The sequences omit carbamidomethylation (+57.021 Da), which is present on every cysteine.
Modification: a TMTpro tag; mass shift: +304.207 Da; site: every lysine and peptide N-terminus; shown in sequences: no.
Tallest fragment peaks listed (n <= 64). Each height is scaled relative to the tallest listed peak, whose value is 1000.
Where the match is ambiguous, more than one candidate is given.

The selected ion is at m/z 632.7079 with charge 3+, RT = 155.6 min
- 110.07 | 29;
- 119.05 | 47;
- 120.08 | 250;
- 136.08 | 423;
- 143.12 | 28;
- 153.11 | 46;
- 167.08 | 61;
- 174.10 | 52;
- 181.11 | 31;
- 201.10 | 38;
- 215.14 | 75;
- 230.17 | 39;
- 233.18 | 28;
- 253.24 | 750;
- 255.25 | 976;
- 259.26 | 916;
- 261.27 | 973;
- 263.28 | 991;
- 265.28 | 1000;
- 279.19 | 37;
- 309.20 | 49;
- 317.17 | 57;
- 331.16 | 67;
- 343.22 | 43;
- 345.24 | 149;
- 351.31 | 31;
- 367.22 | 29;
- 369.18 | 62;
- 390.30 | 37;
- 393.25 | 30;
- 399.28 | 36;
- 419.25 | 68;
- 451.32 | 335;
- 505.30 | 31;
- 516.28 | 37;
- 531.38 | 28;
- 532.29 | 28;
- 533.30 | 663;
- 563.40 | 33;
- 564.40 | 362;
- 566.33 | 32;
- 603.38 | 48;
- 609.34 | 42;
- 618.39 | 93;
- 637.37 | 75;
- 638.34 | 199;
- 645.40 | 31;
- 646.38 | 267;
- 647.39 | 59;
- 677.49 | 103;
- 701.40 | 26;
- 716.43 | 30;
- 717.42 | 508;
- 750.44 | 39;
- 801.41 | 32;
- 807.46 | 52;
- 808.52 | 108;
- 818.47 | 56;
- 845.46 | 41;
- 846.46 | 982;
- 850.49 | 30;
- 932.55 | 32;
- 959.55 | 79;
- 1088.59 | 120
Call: NNLAELEMLIK (confidence 99%)
Mods: only the fixed ones | Elemental formula: C72[13C]14H148N16[15N]4O24S | Error: -1.5 ppm | Share of listed intensity explained: 31% | Bond coverage: 10 of 10 | Precursor neutral mass: 1895.102 Da
Fragment ions: 451.32 y1 | 564.40 y2 | 677.49 y3 | 808.52 y4 | 419.25 b1 | 533.30 b2 | 646.38 b3 | 717.42 b4 | 846.46 b5 | 959.55 b6 | 1088.59 b7 | 505.30 a2 | 618.39 a3 | 818.47 a5

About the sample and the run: The sample analysed here came from Cricetulus griseus. Conditions of this sample: run type: fraction series; strain: CHO-K1 GS; material: cells; extract: tryptic peptides, high pH reversed-phase fraction; fraction: fraction 3. The enzyme used for digestion was trypsin. Instrument = timsTOF Pro.